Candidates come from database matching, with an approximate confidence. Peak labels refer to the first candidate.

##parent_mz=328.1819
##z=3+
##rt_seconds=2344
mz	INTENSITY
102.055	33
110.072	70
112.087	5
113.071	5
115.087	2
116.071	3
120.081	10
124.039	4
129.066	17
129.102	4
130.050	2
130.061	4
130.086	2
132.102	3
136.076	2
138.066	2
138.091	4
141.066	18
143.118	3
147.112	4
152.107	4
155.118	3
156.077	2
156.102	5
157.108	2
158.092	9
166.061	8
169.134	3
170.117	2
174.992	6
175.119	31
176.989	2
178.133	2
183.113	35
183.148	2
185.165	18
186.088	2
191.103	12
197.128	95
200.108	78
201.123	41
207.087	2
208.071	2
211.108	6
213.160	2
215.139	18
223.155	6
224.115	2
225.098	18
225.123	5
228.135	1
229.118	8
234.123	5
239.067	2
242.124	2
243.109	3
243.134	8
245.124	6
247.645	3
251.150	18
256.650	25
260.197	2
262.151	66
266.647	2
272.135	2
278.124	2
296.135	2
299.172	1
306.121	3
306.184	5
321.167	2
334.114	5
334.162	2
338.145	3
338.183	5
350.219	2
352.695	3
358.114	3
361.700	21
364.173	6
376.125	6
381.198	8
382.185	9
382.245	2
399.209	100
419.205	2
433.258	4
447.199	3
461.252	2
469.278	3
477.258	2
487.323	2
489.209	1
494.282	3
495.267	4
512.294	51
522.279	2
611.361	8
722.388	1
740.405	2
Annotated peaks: y1 +R (175.119) | y2 +S (262.151) | y3 +H (399.209) | y3++ (200.108) | y4 +I (512.294) | y4++ (256.650) | y5 +V (611.361) | y5++ (306.184) | y6 +E (740.405) | b2 +EL (243.134) | y1-H2O (157.108) | y1-NH3 (158.092) | y2-NH3 (245.124) | y3-H2O (381.198) | y3-NH3 (382.185) | y3-H2O++ (191.103) | y4-H2O (494.282) | y4-NH3 (495.267) | y4-H2O++ (247.645) | y6-H2O (722.388) | y6-H2O++ (361.700) | b2-H2O (225.123) | a1 (102.055) | a2 (215.139) | internal VI-CO (185.165) | internal EV-CO (201.123) | internal HS-H2O (207.087) | internal EV-H2O (211.108) | internal VI (213.160) | internal IH-CO (223.155) | internal HS (225.098) | internal EV (229.118) | internal IH (251.150) | internal IHS (338.183) | internal VIH (350.219) | H immonium (110.072) | R-NH3 immonium (112.087)
Best candidate: ELEVIHSR, probability 0.99
Elemental formula: C42H71N13O14
Error: -0.5 ppm
Intensity explained: 67%
Bonds covered: 6 of 7
Precursor neutral mass: 981.524 Da

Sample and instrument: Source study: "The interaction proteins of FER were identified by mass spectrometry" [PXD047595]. The sample comes from Arabidopsis thaliana. The protease used was trypsin. Instrument and fragmentation method: Q Exactive Plus, HCD.